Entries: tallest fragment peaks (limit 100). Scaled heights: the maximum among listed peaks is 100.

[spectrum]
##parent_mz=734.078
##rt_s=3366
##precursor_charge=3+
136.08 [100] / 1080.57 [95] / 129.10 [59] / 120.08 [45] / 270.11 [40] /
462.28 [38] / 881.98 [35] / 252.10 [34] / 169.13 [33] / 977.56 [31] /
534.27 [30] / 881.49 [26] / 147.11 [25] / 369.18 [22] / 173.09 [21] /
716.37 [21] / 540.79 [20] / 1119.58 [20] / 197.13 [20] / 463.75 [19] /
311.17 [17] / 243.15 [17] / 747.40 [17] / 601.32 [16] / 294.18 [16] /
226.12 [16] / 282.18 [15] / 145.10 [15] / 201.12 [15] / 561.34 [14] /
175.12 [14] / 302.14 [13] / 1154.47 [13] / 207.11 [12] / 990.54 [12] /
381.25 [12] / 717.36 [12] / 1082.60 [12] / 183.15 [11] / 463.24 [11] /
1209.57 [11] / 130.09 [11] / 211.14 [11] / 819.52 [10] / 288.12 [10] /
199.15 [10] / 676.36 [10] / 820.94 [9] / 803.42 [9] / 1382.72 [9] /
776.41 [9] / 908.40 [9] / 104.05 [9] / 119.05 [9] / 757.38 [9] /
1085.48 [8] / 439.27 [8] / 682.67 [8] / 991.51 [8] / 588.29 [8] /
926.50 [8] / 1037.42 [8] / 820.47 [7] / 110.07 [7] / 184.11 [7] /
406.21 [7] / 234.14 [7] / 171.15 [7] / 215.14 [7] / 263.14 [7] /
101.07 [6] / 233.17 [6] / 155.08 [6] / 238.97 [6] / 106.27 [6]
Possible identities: {"PVNKPIAVYVEDKADVPAFK": 0.99}
Mods: none
Calculated monoisotopic mass: 2199.1940 Da
Explained intensity: 44%
Bond coverage: 13 of 19
Protein: Dihydrolipoyllysine-residue acetyltransferase component of pyruvate dehydrogenase complex, mitochondrial (LAT1, P12695)
Protein's organism: Saccharomyces cerevisiae
Neutral mass: 2199.212 Da
Residues the ladder does not order: P1-V2, P5-I6, A7-V8, Y9-V10, D12-K13, P17-A18
Peaks accounted for:
F immonium 120.08
y1-H2O 129.10
y1-NH3 130.09
Y immonium 136.08
y1 147.11
a2 169.13
b2 197.13
internal PIA 282.18
y2 294.18
b3 311.17
internal PIAV 381.25
b4 439.27
y4 462.28
y5 561.34
y11-NH3^2 601.32
y6 676.36
y7 747.40
y14^2 776.41
b8 819.52
y16^2 881.49
y16^2+i 881.98
y9 990.54
y10 1119.58

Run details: This sample is of Saccharomyces cerevisiae origin. Digestion: trypsin. Fragmentation was carried out by HCD.